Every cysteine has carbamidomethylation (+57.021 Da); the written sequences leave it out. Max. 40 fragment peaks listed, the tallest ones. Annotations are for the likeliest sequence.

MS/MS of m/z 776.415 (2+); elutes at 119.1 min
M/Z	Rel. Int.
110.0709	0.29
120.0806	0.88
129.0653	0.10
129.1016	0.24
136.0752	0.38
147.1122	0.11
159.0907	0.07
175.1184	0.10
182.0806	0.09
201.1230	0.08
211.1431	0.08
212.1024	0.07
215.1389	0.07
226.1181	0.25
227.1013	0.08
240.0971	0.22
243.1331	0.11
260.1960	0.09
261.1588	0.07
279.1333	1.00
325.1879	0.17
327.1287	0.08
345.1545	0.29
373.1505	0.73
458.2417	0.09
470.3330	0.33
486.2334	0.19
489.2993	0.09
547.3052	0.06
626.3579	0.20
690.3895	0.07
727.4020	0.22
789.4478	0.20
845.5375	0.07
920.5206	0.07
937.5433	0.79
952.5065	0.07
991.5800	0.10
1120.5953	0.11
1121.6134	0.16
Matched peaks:
y1 +K 147.1122
y4 +LQT 489.2993
y5 +H 626.3579
y6 +T 727.4020
y8 +PL 937.5433
b3 +[-17.0265]-QNF 373.1505
b4 +L 486.2334
y1-H2O 129.1016
y8-NH3 920.5206
a3 345.1545
int. PL 211.1431
int. LT 215.1389
int. EP 227.1013
int. LE 243.1331
int. FL 261.1588
int. PLTHLQ 690.3895
imm. H 110.0709
imm. F 120.0806
Peptide: [-17.0265]-QNFLEPLTHLQTK
Certainty: very strong
PTMs: cyclisation to pyroglutamate on the N-terminus | Molecular formula: C71H110N18O21 | Intensity explained: 54% | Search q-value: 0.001 | Measured neutral mass: 1550.815 Da

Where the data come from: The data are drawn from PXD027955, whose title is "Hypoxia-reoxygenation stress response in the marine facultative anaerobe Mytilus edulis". Biological source: Mytilus edulis. Sample details: material: digestive gland mitochondria; extract: phosphoprotein enrichment; treatment: hypoxia-reoxygenation (10 min anoxia, 15 min reoxygenation). Proteins were subjected to digestion with trypsin. The instrument in this experiment was Q Exactive.